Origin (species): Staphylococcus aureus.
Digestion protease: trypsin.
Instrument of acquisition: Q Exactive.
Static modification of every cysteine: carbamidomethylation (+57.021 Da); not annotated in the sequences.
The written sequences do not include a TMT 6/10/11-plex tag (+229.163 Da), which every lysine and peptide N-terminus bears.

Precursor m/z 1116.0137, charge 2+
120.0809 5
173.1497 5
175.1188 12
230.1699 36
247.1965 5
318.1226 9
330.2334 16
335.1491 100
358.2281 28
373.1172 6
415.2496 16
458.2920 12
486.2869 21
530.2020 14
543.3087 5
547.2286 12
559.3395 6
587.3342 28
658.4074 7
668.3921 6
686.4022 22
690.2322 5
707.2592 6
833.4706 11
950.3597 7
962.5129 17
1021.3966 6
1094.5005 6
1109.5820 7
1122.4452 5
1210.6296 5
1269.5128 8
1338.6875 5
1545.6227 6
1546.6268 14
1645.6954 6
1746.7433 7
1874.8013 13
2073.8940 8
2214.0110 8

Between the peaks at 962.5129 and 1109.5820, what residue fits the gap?
Observed difference: 147.0691. Matching residue: phenylalanine (F). Residue mass: 147.0684.

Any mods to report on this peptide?
No, nothing to report.

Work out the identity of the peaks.
175.1188 y1+ +R, 335.1491 y2+ +C, 547.2286 y4+ +PD, 707.2592 y5+ +C, 950.3597 y7+ +GW, 1021.3966 y8+ +A, 1122.4452 y9+ +T, 1269.5128 y10+ +F, 1545.6227 y12+ +FE, 358.2281 b1+ +Q, 415.2496 b2+ +G, 486.2869 b3+ +A, 587.3342 b4+ +T, 686.4022 b5+ +V, 833.4706 b6+ +F, 962.5129 b7+ +E, 1109.5820 b8+ +F, 1210.6296 b9+ +T, 1338.6875 b11+ +AG, 318.1226 y2-NH3+, 530.2020 y4-NH3+, 690.2322 y5-NH3+, 668.3921 b5-H2O+, 330.2334 a1+, 458.2920 a3+, 559.3395 a4+, 658.4074 a5+, 373.1172 int CPD, 120.0809 imm(F), 230.1699 intact tag

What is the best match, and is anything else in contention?
QGATVFEFTAGWCPDCR
Assignment confidence: 99%

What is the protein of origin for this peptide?
Thioredoxin (EQ90_06530, A0A2C9TML0), residues 15 to 31 (other genes whose proteins hold it: 2).